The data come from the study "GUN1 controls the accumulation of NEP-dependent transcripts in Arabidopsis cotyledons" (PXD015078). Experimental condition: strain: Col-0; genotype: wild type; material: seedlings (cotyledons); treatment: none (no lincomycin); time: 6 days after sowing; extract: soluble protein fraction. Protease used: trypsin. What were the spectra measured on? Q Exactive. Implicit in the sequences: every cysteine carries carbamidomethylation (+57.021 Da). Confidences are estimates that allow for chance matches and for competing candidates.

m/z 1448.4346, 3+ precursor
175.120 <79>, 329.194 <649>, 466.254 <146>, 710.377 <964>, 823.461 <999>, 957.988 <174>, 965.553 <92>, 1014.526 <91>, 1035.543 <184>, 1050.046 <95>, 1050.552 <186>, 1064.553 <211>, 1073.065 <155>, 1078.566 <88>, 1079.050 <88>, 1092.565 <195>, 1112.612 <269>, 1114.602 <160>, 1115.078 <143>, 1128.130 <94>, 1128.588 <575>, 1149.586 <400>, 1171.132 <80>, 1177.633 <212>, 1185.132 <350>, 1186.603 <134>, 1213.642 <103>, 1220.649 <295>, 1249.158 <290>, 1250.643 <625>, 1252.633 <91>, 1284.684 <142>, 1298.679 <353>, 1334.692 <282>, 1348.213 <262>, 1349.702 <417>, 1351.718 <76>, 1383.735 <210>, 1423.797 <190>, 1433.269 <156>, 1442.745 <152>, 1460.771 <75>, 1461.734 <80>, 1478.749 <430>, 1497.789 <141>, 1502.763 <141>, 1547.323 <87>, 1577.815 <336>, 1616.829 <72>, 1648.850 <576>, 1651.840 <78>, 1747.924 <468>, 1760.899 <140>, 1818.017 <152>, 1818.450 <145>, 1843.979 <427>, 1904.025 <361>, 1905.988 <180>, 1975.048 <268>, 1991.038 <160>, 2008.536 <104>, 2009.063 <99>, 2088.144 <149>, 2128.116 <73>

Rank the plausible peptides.
LLDPIREQFPTISFADFHQLAGVVAVEVTGGPDIPFHPGR, probability 99%

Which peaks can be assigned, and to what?
823.461: y7
710.377: y6
329.194: y3
1250.643: y12
1648.850: y16
1128.588: b19++
1747.924: y17
1478.749: y14
1843.979: b16
1349.702: y13
1149.586: y11
1904.025: y19
1298.679: b23++
1185.132: b20++
1577.815: y15
1220.649: b21++
1249.158: b22++
1334.692: y26-H2O++
1112.612: b9
1975.048: y20
1348.213: b24++
1064.553: b18++
1383.735: b25++
1092.565: y10
1423.797: b12
1035.543: y9
1991.038: b17
1433.269: b26++
1442.745: precursor-NH3+++
2088.144: y21
466.254: y4
1818.450: y34++
1497.789: b27++
1760.899: b33++
965.553: b8
1547.323: b28++
1461.734: y14-NH3
175.120: y1
1460.771: y28++
2128.116: b18

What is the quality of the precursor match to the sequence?
Calc. m/z 1448.4252, error +6.5 ppm.

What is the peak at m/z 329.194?
Peak at m/z 329.194, assigned y3: the last 3 residues (PGR), charge 1+.